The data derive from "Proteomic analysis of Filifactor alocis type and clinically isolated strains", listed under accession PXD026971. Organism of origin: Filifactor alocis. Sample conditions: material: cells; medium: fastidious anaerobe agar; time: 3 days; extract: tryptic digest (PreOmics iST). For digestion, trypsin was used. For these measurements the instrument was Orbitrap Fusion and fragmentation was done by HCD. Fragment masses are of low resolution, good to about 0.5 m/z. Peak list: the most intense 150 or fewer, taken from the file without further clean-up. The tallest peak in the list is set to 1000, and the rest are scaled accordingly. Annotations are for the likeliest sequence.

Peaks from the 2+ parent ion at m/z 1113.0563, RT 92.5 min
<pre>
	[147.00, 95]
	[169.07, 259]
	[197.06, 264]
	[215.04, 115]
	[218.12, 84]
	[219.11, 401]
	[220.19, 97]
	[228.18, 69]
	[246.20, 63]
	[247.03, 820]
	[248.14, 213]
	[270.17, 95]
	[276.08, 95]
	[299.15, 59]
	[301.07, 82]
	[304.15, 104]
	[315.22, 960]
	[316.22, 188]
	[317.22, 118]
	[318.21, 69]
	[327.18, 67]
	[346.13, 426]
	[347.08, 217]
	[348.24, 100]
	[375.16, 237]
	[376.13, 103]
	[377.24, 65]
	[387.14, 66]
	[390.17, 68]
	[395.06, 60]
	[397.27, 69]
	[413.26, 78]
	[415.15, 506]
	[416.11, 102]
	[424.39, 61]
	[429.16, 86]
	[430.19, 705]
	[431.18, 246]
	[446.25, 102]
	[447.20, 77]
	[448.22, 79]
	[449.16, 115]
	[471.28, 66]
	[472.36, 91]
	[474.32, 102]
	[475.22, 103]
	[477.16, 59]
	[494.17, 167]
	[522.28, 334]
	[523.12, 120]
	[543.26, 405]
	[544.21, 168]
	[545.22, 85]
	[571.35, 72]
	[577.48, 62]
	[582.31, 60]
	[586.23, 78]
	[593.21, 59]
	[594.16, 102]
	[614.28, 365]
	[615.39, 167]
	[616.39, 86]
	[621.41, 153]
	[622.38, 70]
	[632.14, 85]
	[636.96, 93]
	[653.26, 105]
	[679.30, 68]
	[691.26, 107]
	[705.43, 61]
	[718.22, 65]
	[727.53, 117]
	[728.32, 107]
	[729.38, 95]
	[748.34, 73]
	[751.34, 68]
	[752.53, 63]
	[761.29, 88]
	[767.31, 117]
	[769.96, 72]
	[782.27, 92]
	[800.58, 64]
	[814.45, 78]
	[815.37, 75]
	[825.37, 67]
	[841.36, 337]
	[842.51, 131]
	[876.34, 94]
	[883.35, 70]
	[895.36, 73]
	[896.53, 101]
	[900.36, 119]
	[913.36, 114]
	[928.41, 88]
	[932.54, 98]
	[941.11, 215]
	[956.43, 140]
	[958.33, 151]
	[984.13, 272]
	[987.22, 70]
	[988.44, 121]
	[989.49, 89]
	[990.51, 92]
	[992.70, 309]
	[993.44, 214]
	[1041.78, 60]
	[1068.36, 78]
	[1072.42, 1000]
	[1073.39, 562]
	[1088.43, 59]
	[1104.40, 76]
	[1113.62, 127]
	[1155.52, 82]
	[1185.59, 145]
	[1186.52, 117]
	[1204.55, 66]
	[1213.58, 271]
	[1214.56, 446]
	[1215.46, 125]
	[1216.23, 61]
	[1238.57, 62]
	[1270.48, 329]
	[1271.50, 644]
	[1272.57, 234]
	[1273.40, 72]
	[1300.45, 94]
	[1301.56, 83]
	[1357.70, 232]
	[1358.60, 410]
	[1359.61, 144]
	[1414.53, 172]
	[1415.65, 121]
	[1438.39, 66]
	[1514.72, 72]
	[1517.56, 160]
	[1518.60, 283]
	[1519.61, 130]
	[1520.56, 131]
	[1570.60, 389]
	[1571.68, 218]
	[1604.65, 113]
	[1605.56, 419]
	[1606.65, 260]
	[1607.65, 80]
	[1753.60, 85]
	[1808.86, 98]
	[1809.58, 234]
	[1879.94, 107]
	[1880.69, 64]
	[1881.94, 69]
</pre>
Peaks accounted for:
147.00 → y1
218.12 → y2
219.11 → a2
247.03 → b2
315.22 → y3
346.13 → b3
430.19 → y4
431.18 → y4 isotope
446.25 → a5
474.32 → b5
543.26 → y5
544.21 → y5 isotope
593.21 → a6
614.28 → y6
615.39 → y6 isotope
621.41 → b6
622.38 → b6 isotope
679.30 → y13^2+
841.36 → y8
842.51 → y8 isotope
876.34 → y16^2+
988.44 → y9
989.49 → y9 isotope
1213.58 → y11
1270.48 → y12
1357.70 → y13
1517.56 → y14
1604.65 → y15
1808.86 → y17
1879.94 → y18
Call: VFVAGFSC(+57.02)SGPQFNLAIDPAK
Certainty: 0.99
Runners-up: n/a
Modifications: carbamidomethylation on C8 | Share of listed intensity explained: 31% | Bonds covered: 17 of 20 | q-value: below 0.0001 | From protein: HesB-like selenoprotein (HMPREF0389_00528, D6GSH0) | Position in protein: 47-67 | Measured neutral mass: 2224.098 Da | Stretches of unproven order: V1-F2, P11-Q12, N14-L15